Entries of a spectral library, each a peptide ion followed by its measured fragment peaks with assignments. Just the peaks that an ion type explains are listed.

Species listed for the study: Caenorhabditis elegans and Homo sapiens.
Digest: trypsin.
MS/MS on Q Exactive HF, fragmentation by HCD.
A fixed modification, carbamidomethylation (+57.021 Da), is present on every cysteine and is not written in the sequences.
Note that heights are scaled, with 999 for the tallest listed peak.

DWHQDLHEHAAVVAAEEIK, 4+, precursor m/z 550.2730
242.150 71 int(AAV)
260.195 372 y2
272.123 161 int(AAE)
274.118 154 a2
302.109 83 b2
330.128 262 int(AEE)
371.229 178 y3-H2O
401.165 380 int(AAEE)
439.171 173 b3
518.280 265 y4
531.226 89 b8 2+
567.232 132 b4
589.318 545 y5
599.756 897 b9 2+
635.276 999 b10 2+
660.354 854 y6
670.792 956 b11 2+
682.259 140 b5
720.325 196 b12 2+
759.419 213 y7
795.342 78 b6
1061.443 112 b8
Match probability: 99%

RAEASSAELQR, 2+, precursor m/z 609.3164
84.045 77 immonium E-H2O
86.097 280 immonium L/I
101.071 88 immonium Q
102.055 136 immonium E
112.087 118 immonium R-NH3
157.108 114 y1-H2O
158.092 53 y1-NH3
175.119 660 y1
286.149 79 y2-NH3
340.161 50 b3-NH3
357.187 75 b3
416.264 131 y3
600.310 164 precursor-H2O 2+
600.803 999 precursor-NH3 2+
645.335 38 a7
673.317 66 b7
802.371 268 b8
861.444 110 y8
887.458 48 a9
915.452 110 b9
990.485 80 y9
1015.520 53 a10
1043.510 142 b10
1061.525 189 y10
Match probability: 99%